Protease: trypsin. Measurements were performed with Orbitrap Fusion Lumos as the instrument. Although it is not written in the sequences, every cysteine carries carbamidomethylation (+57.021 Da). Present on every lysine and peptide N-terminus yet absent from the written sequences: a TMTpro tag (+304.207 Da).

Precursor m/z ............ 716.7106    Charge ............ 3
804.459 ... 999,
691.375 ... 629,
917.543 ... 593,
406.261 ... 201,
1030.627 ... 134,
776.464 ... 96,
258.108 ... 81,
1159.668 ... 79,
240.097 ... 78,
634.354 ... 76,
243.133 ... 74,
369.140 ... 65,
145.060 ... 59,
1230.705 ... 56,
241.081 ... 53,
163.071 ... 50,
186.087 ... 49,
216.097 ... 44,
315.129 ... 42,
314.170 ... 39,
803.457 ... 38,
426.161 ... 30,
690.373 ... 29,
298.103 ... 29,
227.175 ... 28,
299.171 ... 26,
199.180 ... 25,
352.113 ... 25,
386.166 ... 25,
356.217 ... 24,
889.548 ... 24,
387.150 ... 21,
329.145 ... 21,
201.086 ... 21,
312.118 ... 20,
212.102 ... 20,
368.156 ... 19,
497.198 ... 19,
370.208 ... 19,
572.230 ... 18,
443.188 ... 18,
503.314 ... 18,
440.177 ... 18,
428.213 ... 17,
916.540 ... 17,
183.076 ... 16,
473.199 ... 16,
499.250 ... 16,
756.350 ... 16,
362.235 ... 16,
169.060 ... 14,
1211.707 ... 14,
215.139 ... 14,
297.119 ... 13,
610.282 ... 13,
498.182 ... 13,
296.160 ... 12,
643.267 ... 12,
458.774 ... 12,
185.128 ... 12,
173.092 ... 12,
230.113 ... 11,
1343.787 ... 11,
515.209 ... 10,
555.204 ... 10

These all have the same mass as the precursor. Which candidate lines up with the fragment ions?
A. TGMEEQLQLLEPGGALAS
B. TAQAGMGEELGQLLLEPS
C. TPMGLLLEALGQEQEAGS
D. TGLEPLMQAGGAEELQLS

Answer: C
The b and y ions that match come to 1 for A, 1 for B, 11 for C and 1 for D.

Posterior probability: 0.99
Fragment ions: 145.06 y2-H2O; 163.07 y2; 173.09 int(EA-CO); 183.08 int(EA-H2O); 185.13 int(AL); 186.09 int(GQ); 199.18 int(LL-CO); 201.09 int(EA); 215.14 int(LE-CO); 216.10 y3-H2O; 227.18 int(LL); 230.11 int(QE-CO); 240.10 int(QE-H2O); 243.13 int(LE); 258.11 int(QE); 296.16 int(LEA-H2O); 297.12 int(GQE-H2O); 299.17 int(LGQ); 314.17 int(LEA); 315.13 int(GQE); 329.15 int(QEA); 356.22 int(LLE); 368.16 int(QEQ-H2O); 369.14 int(EQE-H2O); 370.21 int(ALGQ); 386.17 int(QEQ); 387.15 int(EQE); 406.26 b1; 428.21 int(LGQE); 443.19 int(GQEQ); 473.20 y5-H2O; 503.31 b2; 515.21 int(QEQE); 634.35 b3; 691.38 b4; 776.46 a5; 804.46 b5; 889.55 a6; 917.54 b6; 1030.63 b7; 1159.67 b8; 1230.71 b9; 1343.79 b10